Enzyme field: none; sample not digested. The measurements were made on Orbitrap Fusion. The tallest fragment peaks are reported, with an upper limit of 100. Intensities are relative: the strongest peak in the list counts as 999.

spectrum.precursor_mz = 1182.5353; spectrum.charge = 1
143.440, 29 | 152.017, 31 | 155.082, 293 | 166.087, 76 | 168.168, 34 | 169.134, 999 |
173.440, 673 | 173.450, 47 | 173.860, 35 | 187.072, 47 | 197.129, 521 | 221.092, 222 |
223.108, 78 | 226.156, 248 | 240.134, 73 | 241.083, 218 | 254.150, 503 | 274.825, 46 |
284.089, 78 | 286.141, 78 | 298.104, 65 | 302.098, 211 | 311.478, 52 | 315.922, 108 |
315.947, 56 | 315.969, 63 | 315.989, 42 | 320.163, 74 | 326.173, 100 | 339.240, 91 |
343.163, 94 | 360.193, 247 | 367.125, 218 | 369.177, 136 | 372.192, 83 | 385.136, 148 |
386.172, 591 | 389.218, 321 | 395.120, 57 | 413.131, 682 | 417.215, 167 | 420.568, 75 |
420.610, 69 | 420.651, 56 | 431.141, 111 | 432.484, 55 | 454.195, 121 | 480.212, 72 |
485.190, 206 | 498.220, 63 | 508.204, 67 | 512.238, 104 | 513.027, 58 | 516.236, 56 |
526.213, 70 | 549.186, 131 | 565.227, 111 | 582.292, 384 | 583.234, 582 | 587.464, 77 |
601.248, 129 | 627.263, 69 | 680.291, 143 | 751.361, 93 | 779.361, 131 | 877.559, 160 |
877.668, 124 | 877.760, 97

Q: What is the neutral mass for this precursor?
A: The m/z less the proton mass (1.00728), all multiplied by 1, is 1181.528 Da.

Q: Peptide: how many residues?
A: The peptide is 11 residues long.

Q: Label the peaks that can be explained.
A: 166.087 y1, 223.108 y2, 386.172 y3, 582.292 y5, 431.141 b4, 601.248 b6, 526.213 b5-H2O, 583.234 b6-H2O, 680.291 b7-H2O, 779.361 b8-H2O, 254.150 GPV internal, 284.089 EGD-H2O internal, 286.141 GDL internal, 302.098 EGD internal, 320.163 VYG internal, 343.163 GDLG internal, 360.193 PVY internal, 417.215 GPVY internal

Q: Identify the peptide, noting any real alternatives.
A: EEGDLGPVYGF, probability 99%

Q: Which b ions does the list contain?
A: b4 and b6.